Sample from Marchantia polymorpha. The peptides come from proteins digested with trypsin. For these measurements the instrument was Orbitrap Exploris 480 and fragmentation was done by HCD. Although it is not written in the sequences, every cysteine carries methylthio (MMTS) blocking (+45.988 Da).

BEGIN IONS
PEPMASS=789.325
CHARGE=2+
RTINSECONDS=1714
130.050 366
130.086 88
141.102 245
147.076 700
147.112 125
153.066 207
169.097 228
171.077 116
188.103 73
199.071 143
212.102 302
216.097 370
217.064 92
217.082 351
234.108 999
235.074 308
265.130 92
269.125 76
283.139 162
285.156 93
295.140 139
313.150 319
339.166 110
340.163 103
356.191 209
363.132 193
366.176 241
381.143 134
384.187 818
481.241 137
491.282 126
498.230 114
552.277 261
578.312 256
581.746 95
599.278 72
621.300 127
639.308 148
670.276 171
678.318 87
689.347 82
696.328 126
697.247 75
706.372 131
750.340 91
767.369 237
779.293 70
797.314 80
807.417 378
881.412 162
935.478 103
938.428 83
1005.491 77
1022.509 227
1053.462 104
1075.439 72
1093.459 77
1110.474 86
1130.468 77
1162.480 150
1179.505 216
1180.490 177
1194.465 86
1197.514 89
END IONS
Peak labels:
147.076: y1
234.108: y2
381.143: y3
697.247: y7
1194.465: y13
169.097: b2
283.139: b3
384.187: b4
481.241: b5
552.277: b6
639.308: b7
696.328: b8
767.369: b9
881.412: b10
938.428: b11
1053.462: b12
1110.474: b13
1197.514: b14
130.050: y1-NH3
216.097: y2-H2O
217.082: y2-NH3
363.132: y3-H2O
1130.468: y13-CH4SO
265.130: b3-H2O
366.176: b4-H2O
621.300: b7-H2O
678.318: b8-H2O
750.340: b9-NH3
1093.459: b13-NH3
1179.505: b14-H2O
1180.490: b14-NH3
141.102: a2
356.191: a4
212.102: internal PN
217.064: internal SM[Oxidation]-H2O
235.074: internal SM[Oxidation]
295.140: internal PNT-H2O
313.150: internal PNT
498.230: internal PASGAN
Assignment: APNTPASGANGDGSM[Oxidation]SQ
Estimated confidence: firm
Molecular formula: C60H96N20O28S | Calculated monoisotopic mass: 1576.6424 Da | Explained intensity: 73% | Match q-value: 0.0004 | Source protein: Protease 1 (P15636) | Location: 287-303 | Precursor neutral mass: 1576.635 Da